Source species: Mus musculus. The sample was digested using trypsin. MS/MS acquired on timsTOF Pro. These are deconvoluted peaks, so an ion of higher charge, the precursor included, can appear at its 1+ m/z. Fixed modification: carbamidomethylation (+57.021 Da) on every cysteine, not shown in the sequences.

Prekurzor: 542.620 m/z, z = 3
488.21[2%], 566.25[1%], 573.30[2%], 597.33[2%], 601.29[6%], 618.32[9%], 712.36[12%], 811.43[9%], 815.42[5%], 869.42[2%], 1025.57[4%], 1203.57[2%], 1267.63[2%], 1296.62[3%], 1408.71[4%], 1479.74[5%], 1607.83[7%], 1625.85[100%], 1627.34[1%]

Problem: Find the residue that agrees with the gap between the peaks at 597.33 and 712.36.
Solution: They sit 115.03 apart, and that matches aspartate (D) (residue mass 115.03).

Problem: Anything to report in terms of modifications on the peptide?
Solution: Yes (hydroxyisobutyrylation on K6).

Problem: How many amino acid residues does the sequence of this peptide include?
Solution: The peptide is 13 residues long.

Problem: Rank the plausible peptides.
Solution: RDESLK[+86.0368]VDEHLAK (confidence 0.90)

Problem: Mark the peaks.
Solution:
ion	m/z
b4	488.21
a5	573.30
y5	597.33
b5	601.29
y6	712.36
y7	811.43
b6	815.42
y8	1025.57
b11	1408.71
b12	1479.74
prec	1625.85

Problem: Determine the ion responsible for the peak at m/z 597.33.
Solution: The ion y5 accounts for m/z 597.33: the last 5 residues (EHLAK), charge 1+.

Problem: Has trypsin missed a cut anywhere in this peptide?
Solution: The count is 1, after R1.